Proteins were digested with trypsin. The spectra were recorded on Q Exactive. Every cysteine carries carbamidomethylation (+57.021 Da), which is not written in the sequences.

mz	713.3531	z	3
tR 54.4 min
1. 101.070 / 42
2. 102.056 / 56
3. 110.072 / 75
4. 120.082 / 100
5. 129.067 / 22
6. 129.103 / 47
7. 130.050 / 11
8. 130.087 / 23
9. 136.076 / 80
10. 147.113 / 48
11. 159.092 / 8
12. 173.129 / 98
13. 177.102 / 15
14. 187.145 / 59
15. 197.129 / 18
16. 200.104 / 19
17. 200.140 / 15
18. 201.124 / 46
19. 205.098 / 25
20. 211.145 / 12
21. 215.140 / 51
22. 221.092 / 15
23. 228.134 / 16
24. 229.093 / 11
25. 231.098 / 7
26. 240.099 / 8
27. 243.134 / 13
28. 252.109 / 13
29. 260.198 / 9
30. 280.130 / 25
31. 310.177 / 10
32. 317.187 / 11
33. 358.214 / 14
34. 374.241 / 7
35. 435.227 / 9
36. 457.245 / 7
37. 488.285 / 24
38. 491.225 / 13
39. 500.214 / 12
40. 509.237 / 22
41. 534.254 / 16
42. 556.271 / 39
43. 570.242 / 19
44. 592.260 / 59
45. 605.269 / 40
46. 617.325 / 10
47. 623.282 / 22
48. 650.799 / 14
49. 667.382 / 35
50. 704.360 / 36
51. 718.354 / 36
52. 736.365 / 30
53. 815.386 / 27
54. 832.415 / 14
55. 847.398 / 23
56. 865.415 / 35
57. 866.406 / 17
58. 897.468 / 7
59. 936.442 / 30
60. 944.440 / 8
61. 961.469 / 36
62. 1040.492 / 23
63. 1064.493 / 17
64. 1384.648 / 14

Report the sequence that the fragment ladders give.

The precursor ion at m/z 713.3531 carries charge 3+, so its neutral mass is 2137.037 Da.

Beginning at water plus a proton (19.018), read the y ions from the C-terminus:
y1 147.113: +128.095 = K
y2 260.198: +113.085 = L/I
y3 374.241: +114.043 = N
y4 488.285: +114.044 = N
y5 617.325: +129.040 = E
y6 704.360: +87.035 = S
y7 832.415: +128.055 = Q
y8 961.469: +129.054 = E
Subtracting the last y ion from MH+: 1176.58 = an unassigned stretch

b ladder (N-terminus first), start = proton (1.007):
b(n) 509.237: +508.230 = an unassigned stretch
b(n) 623.282: +114.045 = N
b(n) 736.365: +113.083 = L/I
b(n) 865.415: +129.050 = E
b(n) 936.442: +71.027 = A
b(n) 1064.493: +128.051 = Q

Joining the ladders at b 1064.493 and y 961.469: 113.09 = L/I

Reading, N- to C-terminus: <gap 508.230>NLEAQLEQSENNLK (unresolved stretches are given as masses). L is written for L/I.

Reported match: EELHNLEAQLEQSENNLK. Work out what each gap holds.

EELH weighs 508.228, for the gap of 508.230.
The whole peptide comes to 2137.029 Da, against 2137.037 measured.

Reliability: 99%
Annotated peaks:
  147.11 y1
  260.20 y2
  374.24 y3
  488.29 y4
  617.33 y5
  704.36 y6
  832.42 y7
  961.47 y8
  509.24 b4
  623.28 b5
  736.37 b6
  865.42 b7
  936.44 b8
  1064.49 b9
  129.10 y1-H2O
  130.09 y1-NH3
  815.39 y7-NH3
  944.44 y8-NH3
  491.23 b4-H2O
  605.27 b5-H2O
  718.35 b6-H2O
  847.40 b7-H2O
  102.06 a1
  231.10 a2
  110.07 immonium H